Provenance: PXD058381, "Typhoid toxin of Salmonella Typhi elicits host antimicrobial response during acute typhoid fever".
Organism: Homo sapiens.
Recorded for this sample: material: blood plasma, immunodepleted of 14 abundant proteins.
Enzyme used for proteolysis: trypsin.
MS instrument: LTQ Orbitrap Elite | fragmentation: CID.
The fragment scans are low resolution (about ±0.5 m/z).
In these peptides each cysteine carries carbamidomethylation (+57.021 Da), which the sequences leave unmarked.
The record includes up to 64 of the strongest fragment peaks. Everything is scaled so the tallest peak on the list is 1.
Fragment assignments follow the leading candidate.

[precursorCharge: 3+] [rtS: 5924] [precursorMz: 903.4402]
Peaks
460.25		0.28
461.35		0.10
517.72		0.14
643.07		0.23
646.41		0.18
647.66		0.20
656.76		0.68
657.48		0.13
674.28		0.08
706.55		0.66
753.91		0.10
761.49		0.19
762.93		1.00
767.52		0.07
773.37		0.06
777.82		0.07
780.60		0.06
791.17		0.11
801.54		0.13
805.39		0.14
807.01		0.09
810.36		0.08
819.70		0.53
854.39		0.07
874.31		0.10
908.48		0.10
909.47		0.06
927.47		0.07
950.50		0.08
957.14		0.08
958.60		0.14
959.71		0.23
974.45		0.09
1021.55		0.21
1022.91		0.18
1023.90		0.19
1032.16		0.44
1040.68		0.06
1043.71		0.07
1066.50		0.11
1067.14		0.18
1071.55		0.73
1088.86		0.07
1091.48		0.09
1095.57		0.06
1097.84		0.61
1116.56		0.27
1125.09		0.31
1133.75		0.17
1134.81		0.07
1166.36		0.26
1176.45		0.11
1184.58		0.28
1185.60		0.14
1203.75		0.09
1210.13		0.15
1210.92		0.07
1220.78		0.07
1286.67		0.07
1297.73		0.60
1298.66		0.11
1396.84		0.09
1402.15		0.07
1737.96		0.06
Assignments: 460.25 [y4] | 646.41 [y6 +SV] | 761.49 [y7 +D] | 908.48 [y8 +F] | 1071.55 [y9 +Y] | 1184.58 [y10 +L] | 1297.73 [y11 +L] | 1396.84 [y12 +V] | 767.52 [y13^2+ +H] | 959.71 [y17^2+] | 1097.84 [y19^2+ +FE] | 1166.36 [y20^2+ +H] | 777.82 [y20^3+] | 791.17 [b6] | 1021.55 [b8 +TE] | 656.76 [b11^2+ +GPH] | 706.55 [b12^2+ +V] | 762.93 [b13^2+ +L] | 819.70 [b14^2+ +L] | 974.45 [b16^2+ +YF] | 1032.16 [b17^2+ +D] | 1125.09 [b19^2+ +SV] | 950.50 [y17-18^2+] | 773.37 [b6-18] | 874.31 [b7-18] | 753.91 [b13-18^2+] | 1066.50 [b18-18^2+] | 807.01 [y21^3+ or y14-18^2+] | 461.35 [y4 isotope] | 909.47 [y8 isotope] | 1185.60 [y10 isotope] | 1298.66 [y11 isotope]
Candidate: [+27.9949]-YVSHFETEGPHVLLYFDSVPTSR
Probability correct: 0.65
Next best: YVS[+27.9949]HFETEGPHVLLYFDSVPTSR (prob. 0.15)
Precursor neutral mass: 2707.299 Da